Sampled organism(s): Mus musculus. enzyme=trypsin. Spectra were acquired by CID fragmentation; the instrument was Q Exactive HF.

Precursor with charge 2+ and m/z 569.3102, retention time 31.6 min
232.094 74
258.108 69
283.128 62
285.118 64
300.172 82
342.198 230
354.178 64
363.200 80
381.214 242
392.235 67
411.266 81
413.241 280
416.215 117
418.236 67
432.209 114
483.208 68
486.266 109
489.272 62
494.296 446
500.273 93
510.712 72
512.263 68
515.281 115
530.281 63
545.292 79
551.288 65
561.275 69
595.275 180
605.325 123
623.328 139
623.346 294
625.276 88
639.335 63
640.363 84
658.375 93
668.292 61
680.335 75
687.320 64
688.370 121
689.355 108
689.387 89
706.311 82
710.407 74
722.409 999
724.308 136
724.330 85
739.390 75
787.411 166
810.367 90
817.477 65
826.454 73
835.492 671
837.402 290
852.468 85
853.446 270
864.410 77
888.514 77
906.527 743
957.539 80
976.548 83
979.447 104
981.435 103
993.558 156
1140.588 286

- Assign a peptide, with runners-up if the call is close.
  [Carbamidomethyl]-SSAIVEIFSK
Conf.: 0.85
Other possibilities: anything else 0.15

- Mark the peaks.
  232.09 = b2, 285.12 = b3-H2O, 363.20 = y3-H2O, 381.21 = y3, 413.24 = int(AIVE), 416.22 = b4, 489.27 = int(VEIF), 494.30 = y4, 515.28 = b5, 605.33 = y5-H2O, 623.35 = y5, 722.41 = y6, 739.39 = b7-H2O, 817.48 = y7-H2O, 835.49 = y7, 888.51 = y8-H2O, 906.53 = y8, 976.55 = y9-NH3, 993.56 = y9

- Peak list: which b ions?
  b2, b4 and b5.